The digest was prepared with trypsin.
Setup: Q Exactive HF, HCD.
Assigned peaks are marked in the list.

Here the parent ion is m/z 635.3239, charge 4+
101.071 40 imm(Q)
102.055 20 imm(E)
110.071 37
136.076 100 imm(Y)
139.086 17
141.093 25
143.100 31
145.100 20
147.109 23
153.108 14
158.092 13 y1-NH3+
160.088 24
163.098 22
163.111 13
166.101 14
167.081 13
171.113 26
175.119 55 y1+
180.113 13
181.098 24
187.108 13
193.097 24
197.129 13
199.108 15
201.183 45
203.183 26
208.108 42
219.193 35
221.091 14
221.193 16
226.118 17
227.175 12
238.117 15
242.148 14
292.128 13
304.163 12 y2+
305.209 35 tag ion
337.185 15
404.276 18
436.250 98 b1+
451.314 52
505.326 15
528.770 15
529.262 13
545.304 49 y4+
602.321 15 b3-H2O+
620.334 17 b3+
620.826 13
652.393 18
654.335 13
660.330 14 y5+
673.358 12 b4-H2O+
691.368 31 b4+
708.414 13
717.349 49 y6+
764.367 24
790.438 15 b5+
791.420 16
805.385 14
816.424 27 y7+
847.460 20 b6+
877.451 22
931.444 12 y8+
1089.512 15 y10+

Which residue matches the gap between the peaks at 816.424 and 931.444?
The gap is 115.020, which matches aspartate (D), residue mass 115.027.

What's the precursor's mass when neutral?
Taking the proton mass 1.00728 off the m/z and then multiplying by 4 gives 2537.266 Da.

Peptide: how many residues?
It has 21 residues.

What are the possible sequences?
{"(itraq8)-MPSAVGYQPTLGTDVGDLQER": 0.99}

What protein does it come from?
ATP synthase subunit beta (atpD, B0JFM7), residues 281 to 301.

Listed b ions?
b1, b3, b4, b5 and b6.